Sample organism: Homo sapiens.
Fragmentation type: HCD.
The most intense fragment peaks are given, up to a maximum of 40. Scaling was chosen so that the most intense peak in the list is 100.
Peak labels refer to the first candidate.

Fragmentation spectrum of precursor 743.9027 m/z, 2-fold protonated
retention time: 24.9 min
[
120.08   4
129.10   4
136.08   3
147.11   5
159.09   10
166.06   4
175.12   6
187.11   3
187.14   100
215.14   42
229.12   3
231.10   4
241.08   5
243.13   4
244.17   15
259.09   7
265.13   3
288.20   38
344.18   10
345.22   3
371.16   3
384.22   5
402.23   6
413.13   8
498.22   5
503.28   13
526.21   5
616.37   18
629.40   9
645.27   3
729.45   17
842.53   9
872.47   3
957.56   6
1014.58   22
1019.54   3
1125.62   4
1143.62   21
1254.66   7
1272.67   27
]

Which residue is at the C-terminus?
It is lysine (K).

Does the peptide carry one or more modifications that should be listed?
No.

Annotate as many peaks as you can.
y1-H2O	129.10
y1	147.11
a2	187.14
b2	215.14
internal DI	229.12
internal EE-CO	231.10
internal EE-H2O	241.08
internal LE	243.13
y2	244.17
internal EE	259.09
b3	344.18
y3	345.22
y4-H2O	384.22
y4	402.23
y5	503.28
y6	616.37
b6	645.27
y7	729.45
y8	842.53
y9	957.56
y10	1014.58
y11-H2O	1125.62
y11	1143.62
y12-H2O	1254.66
y12	1272.67

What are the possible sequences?
TLEEGDIILTGTPK
Confidence in the match: almost certain
Also possible: n/a

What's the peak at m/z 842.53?
m/z 842.53, ion y8, the last 8 residues (IILTGTPK), charge 1+.

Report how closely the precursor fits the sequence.
m/z calculated: 743.9036. Resulting error: -1.2 ppm.